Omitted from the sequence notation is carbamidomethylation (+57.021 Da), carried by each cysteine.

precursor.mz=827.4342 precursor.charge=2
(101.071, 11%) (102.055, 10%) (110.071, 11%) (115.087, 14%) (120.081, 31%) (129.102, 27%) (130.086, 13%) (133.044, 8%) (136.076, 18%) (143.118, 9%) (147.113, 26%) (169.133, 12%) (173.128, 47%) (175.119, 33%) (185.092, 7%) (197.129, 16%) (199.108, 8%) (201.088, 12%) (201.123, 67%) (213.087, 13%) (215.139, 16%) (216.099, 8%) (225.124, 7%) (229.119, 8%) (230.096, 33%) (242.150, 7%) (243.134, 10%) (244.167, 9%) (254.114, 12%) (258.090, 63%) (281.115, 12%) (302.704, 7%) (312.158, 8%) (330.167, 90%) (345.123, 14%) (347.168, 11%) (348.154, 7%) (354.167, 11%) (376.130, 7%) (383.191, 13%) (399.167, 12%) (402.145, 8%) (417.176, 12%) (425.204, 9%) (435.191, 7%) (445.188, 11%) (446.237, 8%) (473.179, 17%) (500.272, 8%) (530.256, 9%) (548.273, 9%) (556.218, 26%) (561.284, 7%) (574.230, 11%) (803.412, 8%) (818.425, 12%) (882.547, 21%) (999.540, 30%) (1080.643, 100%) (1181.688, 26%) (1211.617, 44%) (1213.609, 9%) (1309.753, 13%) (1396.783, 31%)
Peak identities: 175.119: y1 | 347.168: y3 | 446.237: y4 | 882.547: y8 | 1080.643: y10 | 1181.688: y11 | 1309.753: y13 | 1396.783: y14 | 258.090: b2 | 345.123: b3 | 402.145: b4 | 473.179: b5 | 574.230: b6 | 556.218: b6-H2O | 230.096: a2 | 445.188: a5 | 818.425: p-H2O^2+ | 216.099: int. SGA | 376.130: int. CSGA | 133.044: C(cam) immonium
Likeliest peptide: PCSGATPTPLLLVGDR, 0.99
Theoretical neutral mass: 1652.8556 Da
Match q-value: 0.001
Protein match: MICAL-like protein 1 (MICALL1, Q8N3F8)
Observed mass: 1652.854 Da
Residues the ladder does not order: P1-C2, P7-T8, P9-L12, G14-D15

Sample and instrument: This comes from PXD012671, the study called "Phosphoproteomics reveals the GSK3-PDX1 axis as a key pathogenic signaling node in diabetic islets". The study covers Homo sapiens and Mus musculus. Digestion was done with trypsin. For these measurements the instrument was Q Exactive and fragmentation was done by HCD.